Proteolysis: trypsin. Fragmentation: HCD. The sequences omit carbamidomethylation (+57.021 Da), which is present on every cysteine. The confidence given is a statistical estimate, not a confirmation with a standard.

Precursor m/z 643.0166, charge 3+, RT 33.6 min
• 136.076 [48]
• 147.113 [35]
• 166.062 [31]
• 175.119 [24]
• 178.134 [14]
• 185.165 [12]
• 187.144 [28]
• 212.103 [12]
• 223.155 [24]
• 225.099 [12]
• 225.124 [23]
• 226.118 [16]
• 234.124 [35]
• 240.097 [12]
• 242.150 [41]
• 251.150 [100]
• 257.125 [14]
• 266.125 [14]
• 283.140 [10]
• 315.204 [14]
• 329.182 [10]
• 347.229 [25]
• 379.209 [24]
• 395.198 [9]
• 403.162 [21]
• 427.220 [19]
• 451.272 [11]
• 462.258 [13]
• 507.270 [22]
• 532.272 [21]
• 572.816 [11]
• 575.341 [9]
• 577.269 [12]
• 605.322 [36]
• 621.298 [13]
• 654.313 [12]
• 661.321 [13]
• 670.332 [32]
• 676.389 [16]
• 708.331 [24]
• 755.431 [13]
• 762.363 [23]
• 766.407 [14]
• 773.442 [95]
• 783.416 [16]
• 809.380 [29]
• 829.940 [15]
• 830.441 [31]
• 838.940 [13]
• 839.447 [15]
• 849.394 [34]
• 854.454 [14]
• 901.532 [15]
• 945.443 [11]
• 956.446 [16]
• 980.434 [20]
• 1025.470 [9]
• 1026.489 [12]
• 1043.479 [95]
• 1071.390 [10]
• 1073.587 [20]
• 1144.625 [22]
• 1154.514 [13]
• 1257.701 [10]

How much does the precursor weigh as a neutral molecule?
Result 1926.028 Da; calc: (m/z − 1.00728) × 3.

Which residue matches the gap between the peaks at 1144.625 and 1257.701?
The distance between the peaks is 113.076, which fits the residue mass of leucine or isoleucine (L/I), 113.084.

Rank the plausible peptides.
LHQQYLAGDKPTLDSLK
Confidence: 0.99

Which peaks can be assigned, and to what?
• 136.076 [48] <immonium Y>
• 147.113 [35] <y1>
• 166.062 [31] <n/a>
• 175.119 [24] <n/a>
• 178.134 [14] <n/a>
• 185.165 [12] <n/a>
• 187.144 [28] <n/a>
• 212.103 [12] <n/a>
• 223.155 [24] <a2>
• 225.099 [12] <n/a>
• 225.124 [23] <n/a>
• 226.118 [16] <n/a>
• 234.124 [35] <n/a>
• 240.097 [12] <n/a>
• 242.150 [41] <int(LAG)>
• 251.150 [100] <b2>
• 257.125 [14] <int(QQ)>
• 266.125 [14] <int(HQ)>
• 283.140 [10] <n/a>
• 315.204 [14] <n/a>
• 329.182 [10] <n/a>
• 347.229 [25] <y3>
• 379.209 [24] <b3>
• 395.198 [9] <n/a>
• 403.162 [21] <n/a>
• 427.220 [19] <int(PTLD)>
• 451.272 [11] <y8++>
• 462.258 [13] <y4>
• 507.270 [22] <b4>
• 532.272 [21] <n/a>
• 572.816 [11] <y11++>
• 575.341 [9] <y5>
• 577.269 [12] <n/a>
• 605.322 [36] <y16+++>
• 621.298 [13] <n/a>
• 654.313 [12] <n/a>
• 661.321 [13] <n/a>
• 670.332 [32] <b5>
• 676.389 [16] <y6>
• 708.331 [24] <n/a>
• 755.431 [13] <y7-H2O>
• 762.363 [23] <n/a>
• 766.407 [14] <y14-NH3++>
• 773.442 [95] <y7>
• 783.416 [16] <b6>
• 809.380 [29] <n/a>
• 829.940 [15] <y15-H2O++>
• 830.441 [31] <y15-NH3++>
• 838.940 [13] <y15++>
• 839.447 [15] <y15++ isotope>
• 849.394 [34] <n/a>
• 854.454 [14] <b7>
• 901.532 [15] <y8>
• 945.443 [11] <n/a>
• 956.446 [16] <n/a>
• 980.434 [20] <n/a>
• 1025.470 [9] <n/a>
• 1026.489 [12] <n/a>
• 1043.479 [95] <n/a>
• 1071.390 [10] <n/a>
• 1073.587 [20] <y10>
• 1144.625 [22] <y11>
• 1154.514 [13] <n/a>
• 1257.701 [10] <y12>